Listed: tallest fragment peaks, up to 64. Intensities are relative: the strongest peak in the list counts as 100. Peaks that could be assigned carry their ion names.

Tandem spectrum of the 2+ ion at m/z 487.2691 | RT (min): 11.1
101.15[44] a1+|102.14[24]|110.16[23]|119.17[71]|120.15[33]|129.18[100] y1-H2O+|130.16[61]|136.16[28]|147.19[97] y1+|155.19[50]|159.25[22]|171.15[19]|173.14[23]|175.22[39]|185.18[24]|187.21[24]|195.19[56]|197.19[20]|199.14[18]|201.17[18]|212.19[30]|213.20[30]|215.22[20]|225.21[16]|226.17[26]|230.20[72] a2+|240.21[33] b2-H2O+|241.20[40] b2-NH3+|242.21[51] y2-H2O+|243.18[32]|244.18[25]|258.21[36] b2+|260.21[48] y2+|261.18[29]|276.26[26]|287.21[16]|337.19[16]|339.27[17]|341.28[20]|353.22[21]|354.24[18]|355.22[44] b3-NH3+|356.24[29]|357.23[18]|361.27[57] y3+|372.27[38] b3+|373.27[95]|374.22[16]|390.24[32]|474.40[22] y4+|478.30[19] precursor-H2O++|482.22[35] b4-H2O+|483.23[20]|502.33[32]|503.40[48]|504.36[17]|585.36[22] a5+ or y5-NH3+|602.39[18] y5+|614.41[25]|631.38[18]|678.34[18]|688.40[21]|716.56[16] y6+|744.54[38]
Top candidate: QENQITLK
Chance of being right: 98%
Formula: C41H72N12O15
Backbone bonds with an ion: 6 of 7
Organism: Apis mellifera
Observed mass: 972.524 Da

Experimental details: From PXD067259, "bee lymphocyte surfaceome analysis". The analysed material came from Apis mellifera. Sample conditions: material: hemocytes; extract: cell-surface tryptic shaving peptides. The digesting enzyme was trypsin. Spectra were acquired by HCD fragmentation; the instrument was Orbitrap Exploris 240. Fragments were measured at unit resolution, so match them within 0.5 m/z.